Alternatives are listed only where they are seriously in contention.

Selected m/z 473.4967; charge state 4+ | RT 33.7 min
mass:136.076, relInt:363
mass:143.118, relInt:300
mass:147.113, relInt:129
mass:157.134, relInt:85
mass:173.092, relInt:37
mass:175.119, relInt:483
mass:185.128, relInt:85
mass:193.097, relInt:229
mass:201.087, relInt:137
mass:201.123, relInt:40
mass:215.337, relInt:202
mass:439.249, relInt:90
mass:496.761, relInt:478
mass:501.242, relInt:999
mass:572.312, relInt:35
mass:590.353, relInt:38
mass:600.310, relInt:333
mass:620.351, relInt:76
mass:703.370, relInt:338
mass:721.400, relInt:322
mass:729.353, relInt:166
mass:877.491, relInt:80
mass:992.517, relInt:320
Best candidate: RASGEVEAVDGVTGRYPK - 90%
Bonds covered: 8 of 17; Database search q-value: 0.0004; Neutral mass: 1889.958 Da; Stretches of unproven order: R1-E5, A8-V9, G11-V12, G14-P17
Interpreted peaks: 147.113 y1; 620.351 y5; 721.400 y6; 877.491 y8; 439.249 y8^2; 992.517 y9; 496.761 y9^2; 501.242 b5; 600.310 b6; 729.353 b7; 572.312 a6; 173.092 int(EA-CO); 201.087 int(EA); 201.123 int(VT); 136.076 Imm-Y

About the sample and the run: Conditions of this sample: organism: Homo sapiens (ancient); material: dental calculus; extract: demineralized, SP3 protein extraction. Digestion protease: trypsin. Mass spectrometer used: Q Exactive.